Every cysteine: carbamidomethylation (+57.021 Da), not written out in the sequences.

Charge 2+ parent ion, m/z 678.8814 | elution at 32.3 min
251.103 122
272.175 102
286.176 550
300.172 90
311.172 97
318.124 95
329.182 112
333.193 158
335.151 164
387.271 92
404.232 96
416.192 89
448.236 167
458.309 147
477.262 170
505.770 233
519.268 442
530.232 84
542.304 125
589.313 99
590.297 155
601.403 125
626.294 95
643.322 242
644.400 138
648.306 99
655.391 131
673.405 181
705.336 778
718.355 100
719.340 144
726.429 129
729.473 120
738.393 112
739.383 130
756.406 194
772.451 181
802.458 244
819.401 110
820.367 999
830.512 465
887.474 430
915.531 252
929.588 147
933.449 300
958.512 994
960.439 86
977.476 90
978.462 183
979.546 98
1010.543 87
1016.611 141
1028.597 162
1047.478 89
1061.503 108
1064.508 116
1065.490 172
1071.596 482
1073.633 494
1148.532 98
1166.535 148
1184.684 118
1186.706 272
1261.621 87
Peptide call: TALLADQWALVR (probable, 90%)
Calculated mass: 1355.7561 Da | Precursor error: -5.8 ppm | Matched intensity: 23% | Bonds covered: 7 of 11 | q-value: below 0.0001 | Protein: Aminopeptidase (MXAN_6822, Q1CXD4) | Location: 552-563 | Species: Myxococcus xanthus | Residues the ladder does not order: T1-A2, Q7-W8, L10-R12
Labelled peaks: 286.176 b(3); 387.271 y(3); 458.309 y(4); 772.451 y(6); 887.474 y(7); 958.512 y(8); 1071.596 y(9); 1184.684 y(10)
Probable co-eluting peptide: INTQWLLTSGTTEANAWK (3+), giving 329.182 b(3); 333.193 y(2); 404.232 y(3); 589.313 y(5); 643.322 b(5); 718.355 y(6); 756.406 b(6); 819.401 y(7); 977.476 y(9); 1064.508 y(10)

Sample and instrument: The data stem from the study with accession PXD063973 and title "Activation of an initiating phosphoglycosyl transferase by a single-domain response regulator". Sampled organism(s): Myxococcus xanthus DK 1622. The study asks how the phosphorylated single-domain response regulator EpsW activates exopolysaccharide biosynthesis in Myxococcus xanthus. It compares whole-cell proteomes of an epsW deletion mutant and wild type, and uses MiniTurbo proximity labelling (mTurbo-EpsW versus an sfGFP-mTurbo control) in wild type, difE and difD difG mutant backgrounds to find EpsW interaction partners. Recorded for this sample: strain: DK1622 background; material: cells. enzyme=trypsin. Instrument used: Orbitrap Exploris 480. Fragmentation used: HCD.